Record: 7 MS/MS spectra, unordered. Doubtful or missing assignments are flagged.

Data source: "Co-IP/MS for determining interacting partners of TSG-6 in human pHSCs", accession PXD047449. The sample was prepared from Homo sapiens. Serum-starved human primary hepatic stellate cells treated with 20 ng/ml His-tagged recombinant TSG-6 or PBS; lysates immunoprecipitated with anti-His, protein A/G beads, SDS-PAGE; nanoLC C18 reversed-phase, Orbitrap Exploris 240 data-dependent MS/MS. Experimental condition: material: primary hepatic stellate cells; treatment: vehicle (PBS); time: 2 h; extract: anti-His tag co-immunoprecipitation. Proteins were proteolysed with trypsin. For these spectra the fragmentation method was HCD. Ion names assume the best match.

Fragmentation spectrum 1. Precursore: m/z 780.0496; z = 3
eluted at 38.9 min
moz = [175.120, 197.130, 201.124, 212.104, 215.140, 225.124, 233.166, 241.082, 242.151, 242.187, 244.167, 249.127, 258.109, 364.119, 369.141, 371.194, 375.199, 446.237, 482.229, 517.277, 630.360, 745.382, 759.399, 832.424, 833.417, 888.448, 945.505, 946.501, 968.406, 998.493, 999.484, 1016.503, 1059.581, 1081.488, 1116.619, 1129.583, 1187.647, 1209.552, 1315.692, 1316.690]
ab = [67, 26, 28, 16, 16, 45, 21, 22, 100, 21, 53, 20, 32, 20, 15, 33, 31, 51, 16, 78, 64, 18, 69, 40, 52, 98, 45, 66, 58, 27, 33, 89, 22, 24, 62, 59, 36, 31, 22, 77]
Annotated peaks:
y1	175.120
int(IQ)	242.151
b2	242.187
int(QE)	258.109
int(M[Dioxidation]EA)	364.119
y7-H2O 2+	371.194
y3	375.199
y4	446.237
y5	517.277
y6	630.360
y7	759.399
y8	888.448
b8	968.406
y9-H2O	998.493
y9-NH3	999.484
y9	1016.503
b9	1081.488
y10	1129.583
b10	1209.552
Putative peptide: LKSM[Dioxidation]EAEM[Oxidation]IQLQEELAAAER, strong
Mods: dioxidation on M4 and oxidation on M8
Chemical formula: C96H164N26O37S2
Observed mass: 2337.127 Da

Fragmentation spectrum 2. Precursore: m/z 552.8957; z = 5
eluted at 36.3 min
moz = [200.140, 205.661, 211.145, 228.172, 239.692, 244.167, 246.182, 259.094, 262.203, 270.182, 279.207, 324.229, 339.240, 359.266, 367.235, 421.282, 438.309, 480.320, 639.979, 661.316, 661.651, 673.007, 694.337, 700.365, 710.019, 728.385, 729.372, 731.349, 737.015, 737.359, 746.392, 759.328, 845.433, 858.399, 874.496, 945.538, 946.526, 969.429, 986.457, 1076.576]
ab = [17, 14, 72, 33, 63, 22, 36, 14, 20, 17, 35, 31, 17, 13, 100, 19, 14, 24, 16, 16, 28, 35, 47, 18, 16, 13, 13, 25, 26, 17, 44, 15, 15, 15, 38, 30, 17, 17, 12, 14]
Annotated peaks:
int(AK)	200.140
b2-NH3	211.145
b2	228.172
y2	246.182
int(EE)	259.094
int(PLL)	324.229
int(KPL)	339.240
y3	359.266
b4-NH3	421.282
b4	438.309
y16 3+	661.316
y16 3+ iso1	661.651
y17 3+	694.337
y6-H2O	728.385
y6-NH3	729.372
y18 3+	737.015
y6	746.392
y7	874.496
y8	945.538
y9	1076.576
Putative peptide: VKPLLQVSRQEEEM[Oxidation]MAKEEELVK with an M+1 precursor, strong / VKPLLQVSRQEEEMM[Oxidation]AKEEELVK with an M+1 precursor, very weak
The doubt is over which residue is modified.
Mods: oxidation on M14
Chemical formula: C118H203N31O40S2
Observed mass: 2759.442 Da (M+1 peak)

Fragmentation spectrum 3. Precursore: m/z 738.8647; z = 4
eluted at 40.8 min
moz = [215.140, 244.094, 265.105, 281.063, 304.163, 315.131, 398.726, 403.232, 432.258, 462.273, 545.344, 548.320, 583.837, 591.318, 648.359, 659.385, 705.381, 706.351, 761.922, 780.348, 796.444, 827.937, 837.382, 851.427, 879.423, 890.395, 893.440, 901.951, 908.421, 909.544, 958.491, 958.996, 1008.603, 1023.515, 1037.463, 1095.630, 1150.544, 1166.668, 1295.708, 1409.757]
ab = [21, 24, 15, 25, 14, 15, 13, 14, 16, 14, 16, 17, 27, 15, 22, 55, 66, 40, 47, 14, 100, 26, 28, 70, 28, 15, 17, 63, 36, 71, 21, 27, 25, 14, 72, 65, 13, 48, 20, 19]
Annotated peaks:
y2	304.163
int(NEA)	315.131
b4	462.273
b5	591.318
b6	706.351
b7	837.382
y14 2+	851.427
y15-NH3 2+	893.440
y15 2+	901.951
b8	908.421
y16 2+	958.491
y16 2+ iso1	958.996
b9	1037.463
b10	1150.544
Putative peptide: FSKVEDMAELTC[Trioxidation]LNEASVLHNLRER, very weak
Observed mass: 2951.430 Da

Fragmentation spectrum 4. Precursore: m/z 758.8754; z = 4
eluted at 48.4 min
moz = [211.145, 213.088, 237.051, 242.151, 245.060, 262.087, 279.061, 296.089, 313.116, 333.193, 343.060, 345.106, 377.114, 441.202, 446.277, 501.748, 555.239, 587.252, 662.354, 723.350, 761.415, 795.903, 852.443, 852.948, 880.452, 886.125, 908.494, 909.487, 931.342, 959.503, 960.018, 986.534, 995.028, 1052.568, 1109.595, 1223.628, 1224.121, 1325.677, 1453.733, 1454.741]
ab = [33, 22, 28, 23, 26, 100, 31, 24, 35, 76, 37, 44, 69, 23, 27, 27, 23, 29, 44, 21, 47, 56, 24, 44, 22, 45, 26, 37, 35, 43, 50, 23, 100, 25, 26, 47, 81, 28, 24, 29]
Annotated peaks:
int(PL)	211.145
int(DP)	213.088
b2-NH3	245.060
b2	262.087
b3-CH4SO	313.116
y2	333.193
int(NDN[Deamidated])	345.106
b3	377.114
y3	446.277
int(PLNDN[Deamidated])	555.239
b5	587.252
y5	662.354
y6	761.415
y13 2+	795.903
y14 2+	852.443
y14 2+ iso1	852.948
y23 3+	886.125
y7	908.494
b8	931.342
y16 2+	959.503
y17 2+	995.028
y21 2+	1223.628
y21 2+ iso1	1224.121
y11	1325.677
y12	1453.733
y12 iso1	1454.741
Putative peptide: NM[Oxidation]DPLNDN[Deamidated]IATLLHQSSDKFVSELWK, weak / NM[Oxidation]DPLN[Deamidated]DNIATLLHQSSDKFVSELWK, very weak
The doubt is over which residue is modified.
Observed mass: 3031.472 Da

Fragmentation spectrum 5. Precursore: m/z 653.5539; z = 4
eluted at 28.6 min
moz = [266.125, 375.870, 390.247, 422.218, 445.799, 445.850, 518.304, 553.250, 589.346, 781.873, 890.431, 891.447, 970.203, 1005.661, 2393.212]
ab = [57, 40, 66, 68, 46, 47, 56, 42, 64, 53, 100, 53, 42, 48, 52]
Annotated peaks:
b2	266.125
y3	390.247
b4	422.218
y4	518.304
b5	553.250
y5	589.346
y8	890.431
Putative peptide: HQGVMVGM[Oxidation]GQKDC[Propionamide]YVGDEAQSKR with an M+1 precursor, strong
Mods: oxidation on M8 and propionamide on C13
Chemical formula: C106H172N34O37S3
Observed mass: 2610.186 Da (M+1 peak)

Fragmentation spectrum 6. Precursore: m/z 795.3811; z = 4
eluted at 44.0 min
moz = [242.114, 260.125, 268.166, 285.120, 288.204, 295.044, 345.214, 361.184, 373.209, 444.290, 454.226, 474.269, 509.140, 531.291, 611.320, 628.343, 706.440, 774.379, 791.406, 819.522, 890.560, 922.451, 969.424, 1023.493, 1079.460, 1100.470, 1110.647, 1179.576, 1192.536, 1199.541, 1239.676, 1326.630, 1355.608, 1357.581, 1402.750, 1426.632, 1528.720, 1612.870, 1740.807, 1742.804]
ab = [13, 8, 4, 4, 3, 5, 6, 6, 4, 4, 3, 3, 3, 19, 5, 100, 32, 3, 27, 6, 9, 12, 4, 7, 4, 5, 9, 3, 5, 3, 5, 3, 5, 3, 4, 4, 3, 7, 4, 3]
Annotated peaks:
int(GTT-H2O)	242.114
int(GTT)	260.125
int(PGI)	268.166
y3	361.184
y4	474.269
y5	531.291
y6-NH3	611.320
y6	628.343
y7-NH3	774.379
y7	791.406
y8	922.451
y9	1023.493
Putative peptide: C[Propionamide]DIDIRKDLYANNVM[Oxidation]SGGTTMYPGIADR with an M+2 precursor, strong
Mods: propionamide on C1 and oxidation on M15
Chemical formula: C133H214N38O46S3
Observed mass: 3177.495 Da (M+2 peak)

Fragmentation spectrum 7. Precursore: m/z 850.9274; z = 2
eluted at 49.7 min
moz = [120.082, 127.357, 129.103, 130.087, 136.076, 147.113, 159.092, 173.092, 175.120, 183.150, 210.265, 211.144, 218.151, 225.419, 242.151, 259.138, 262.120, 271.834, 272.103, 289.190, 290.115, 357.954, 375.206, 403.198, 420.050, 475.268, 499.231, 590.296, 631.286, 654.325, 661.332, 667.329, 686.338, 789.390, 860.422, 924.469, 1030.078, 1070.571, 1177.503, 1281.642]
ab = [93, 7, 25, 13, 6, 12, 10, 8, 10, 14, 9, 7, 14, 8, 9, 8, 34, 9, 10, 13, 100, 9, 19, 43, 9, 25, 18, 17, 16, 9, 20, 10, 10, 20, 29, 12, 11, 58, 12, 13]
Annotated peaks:
immonium F	120.082
y1-H2O	129.103
y1-NH3	130.087
y1	147.113
immonium W	159.092
int(PL-CO)	183.150
int(PL)	211.144
y2	218.151
a2	262.120
b2-H2O	272.103
y3	289.190
b2	290.115
a3	375.206
b3	403.198
y4	475.268
b4-H2O	499.231
y5	590.296
b5	631.286
y6	661.332
y7	789.390
y8	860.422
y10	1070.571
Putative peptide: [Formyl]-NFINNPLAQADWAAK, strong
Mods: formylation on the N-terminus
Chemical formula: C77H113N21O23
Observed mass: 1699.840 Da